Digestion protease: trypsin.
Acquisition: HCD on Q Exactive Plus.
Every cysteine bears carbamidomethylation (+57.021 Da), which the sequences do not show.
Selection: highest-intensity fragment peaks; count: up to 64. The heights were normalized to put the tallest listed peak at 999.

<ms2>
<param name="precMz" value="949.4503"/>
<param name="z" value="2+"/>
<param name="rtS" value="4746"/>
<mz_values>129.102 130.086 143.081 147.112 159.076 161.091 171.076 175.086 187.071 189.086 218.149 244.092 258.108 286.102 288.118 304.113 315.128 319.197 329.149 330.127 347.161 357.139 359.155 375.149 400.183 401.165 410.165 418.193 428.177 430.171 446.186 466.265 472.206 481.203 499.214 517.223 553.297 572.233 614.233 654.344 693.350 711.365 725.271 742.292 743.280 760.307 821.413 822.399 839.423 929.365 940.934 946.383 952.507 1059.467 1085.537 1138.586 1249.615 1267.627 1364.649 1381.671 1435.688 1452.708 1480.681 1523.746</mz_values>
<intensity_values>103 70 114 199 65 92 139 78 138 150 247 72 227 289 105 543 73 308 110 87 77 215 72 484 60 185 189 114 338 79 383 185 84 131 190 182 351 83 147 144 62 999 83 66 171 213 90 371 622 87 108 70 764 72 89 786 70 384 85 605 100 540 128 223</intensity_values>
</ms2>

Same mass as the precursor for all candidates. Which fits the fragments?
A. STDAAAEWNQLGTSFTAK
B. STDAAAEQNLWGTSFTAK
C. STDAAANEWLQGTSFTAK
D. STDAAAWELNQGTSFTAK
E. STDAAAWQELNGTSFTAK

Answer: C, STDAAANEWLQGTSFTAK. The b and y ion matches total 17 for A, 15 for B, 22 for C, 17 for D and 15 for E.

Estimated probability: 99%
What each peak is: [(129.102, "y1-H2O"), (130.086, "y1-NH3"), (143.081, "int(AA)"), (147.112, "y1"), (159.076, "int(GT)"), (161.091, "a2"), (171.076, "b2-H2O"), (187.071, "int(DA)"), (189.086, "b2"), (218.149, "y2"), (244.092, "int(NE)"), (258.108, "int(DAA)"), (286.102, "b3-H2O"), (288.118, "int(TDA)"), (304.113, "b3"), (315.128, "int(ANE)"), (319.197, "y3"), (357.139, "b4-H2O"), (359.155, "int(TDAA)"), (375.149, "b4"), (418.193, "a5"), (428.177, "b5-H2O"), (430.171, "int(NEW)"), (446.186, "b5"), (466.265, "y4"), (499.214, "b6-H2O"), (517.223, "b6"), (553.297, "y5"), (654.344, "y6"), (693.350, "y7-H2O"), (711.365, "y7"), (742.292, "b8-H2O"), (743.280, "b8-NH3"), (760.307, "b8"), (821.413, "y8-H2O"), (822.399, "y8-NH3"), (839.423, "y8"), (929.365, "b9-NH3"), (940.934, "prec-NH3 2+"), (946.383, "b9"), (952.507, "y9"), (1059.467, "b10"), (1138.586, "y10"), (1249.615, "y11-H2O"), (1267.627, "y11"), (1364.649, "y12-NH3"), (1381.671, "y12"), (1435.688, "y13-NH3"), (1452.708, "y13"), (1523.746, "y14")]